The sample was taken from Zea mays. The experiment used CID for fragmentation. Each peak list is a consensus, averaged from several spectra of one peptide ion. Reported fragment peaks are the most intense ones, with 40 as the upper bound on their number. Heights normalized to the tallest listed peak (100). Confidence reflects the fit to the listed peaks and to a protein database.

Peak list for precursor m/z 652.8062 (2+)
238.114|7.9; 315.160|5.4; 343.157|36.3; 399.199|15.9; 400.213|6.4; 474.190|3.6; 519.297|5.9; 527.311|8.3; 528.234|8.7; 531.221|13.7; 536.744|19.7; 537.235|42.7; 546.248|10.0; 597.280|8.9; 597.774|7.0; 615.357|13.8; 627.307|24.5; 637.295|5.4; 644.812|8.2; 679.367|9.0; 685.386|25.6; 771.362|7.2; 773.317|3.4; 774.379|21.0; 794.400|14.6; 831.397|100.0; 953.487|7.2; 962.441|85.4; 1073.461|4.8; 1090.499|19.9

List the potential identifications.
DVQMGFDISHR
Certainty: 99%

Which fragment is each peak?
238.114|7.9 [?]; 315.160|5.4 [a3]; 343.157|36.3 [b3]; 399.199|15.9 [y3]; 400.213|6.4 [?]; 474.190|3.6 [b4]; 519.297|5.9 [?]; 527.311|8.3 [?]; 528.234|8.7 [?]; 531.221|13.7 [b5]; 536.744|19.7 [y9-H2O 2+]; 537.235|42.7 [y9-NH3 2+]; 546.248|10.0 [?]; 597.280|8.9 [?]; 597.774|7.0 [?]; 615.357|13.8 [?]; 627.307|24.5 [y5]; 637.295|5.4 [?]; 644.812|8.2 [?]; 679.367|9.0 [?]; 685.386|25.6 [?]; 771.362|7.2 [?]; 773.317|3.4 [?]; 774.379|21.0 [y6]; 794.400|14.6 [?]; 831.397|100.0 [y7]; 953.487|7.2 [?]; 962.441|85.4 [y8]; 1073.461|4.8 [y9-NH3]; 1090.499|19.9 [y9]

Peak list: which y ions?
y3, y5, y6, y7, y8 and y9.

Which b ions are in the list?
b3, b4 and b5.

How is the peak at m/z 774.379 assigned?
m/z: 774.379 | Ion: y6 | Description: the last 6 residues (FDISHR), charge 1+

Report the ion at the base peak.
m/z 831.397 represents y7, namely the last 7 residues (GFDISHR), charge 1+.